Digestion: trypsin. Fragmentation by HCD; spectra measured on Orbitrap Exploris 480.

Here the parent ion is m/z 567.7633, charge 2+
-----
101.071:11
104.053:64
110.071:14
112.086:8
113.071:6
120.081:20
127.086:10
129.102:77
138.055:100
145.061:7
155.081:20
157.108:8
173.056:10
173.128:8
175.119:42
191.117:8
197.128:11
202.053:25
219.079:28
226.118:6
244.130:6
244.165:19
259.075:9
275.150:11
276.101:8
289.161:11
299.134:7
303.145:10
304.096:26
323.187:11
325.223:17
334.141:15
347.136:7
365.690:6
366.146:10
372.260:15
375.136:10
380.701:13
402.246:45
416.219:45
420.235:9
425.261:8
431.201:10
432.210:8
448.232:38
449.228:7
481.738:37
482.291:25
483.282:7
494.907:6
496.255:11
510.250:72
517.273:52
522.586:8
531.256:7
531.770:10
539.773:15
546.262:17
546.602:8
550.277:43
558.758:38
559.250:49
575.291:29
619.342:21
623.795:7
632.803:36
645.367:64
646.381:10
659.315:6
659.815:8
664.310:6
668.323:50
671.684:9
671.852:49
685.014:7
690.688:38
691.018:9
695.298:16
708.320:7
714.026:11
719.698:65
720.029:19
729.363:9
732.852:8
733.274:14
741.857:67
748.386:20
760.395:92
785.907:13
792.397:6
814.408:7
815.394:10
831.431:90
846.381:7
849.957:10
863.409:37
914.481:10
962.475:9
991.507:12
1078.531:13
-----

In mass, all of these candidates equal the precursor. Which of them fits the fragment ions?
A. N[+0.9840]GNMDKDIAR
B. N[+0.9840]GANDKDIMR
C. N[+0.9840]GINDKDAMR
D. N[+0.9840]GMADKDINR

N[+0.9840]GMADKDINR, choice D.

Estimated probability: 0.99
Identified fragments:
- M immonium, 104.053
- R-NH3 immonium, 112.086
- a2, 145.061
- y1-H2O, 157.108
- b2, 173.056
- y1, 175.119
- a3, 276.101
- y2, 289.161
- b3, 304.096
- y5²⁺, 323.187
- a4, 347.136
- b4, 375.136
- y6²⁺, 380.701
- y3, 402.246
- y7²⁺, 416.219
- y8²⁺, 481.738
- y9²⁺, 510.250
- y4, 517.273
- precursor-H2O²⁺, 558.758
- precursor-NH3²⁺, 559.250
- y5, 645.367
- y6, 760.395
- y7-NH3, 814.408
- y7, 831.431
- y8, 962.475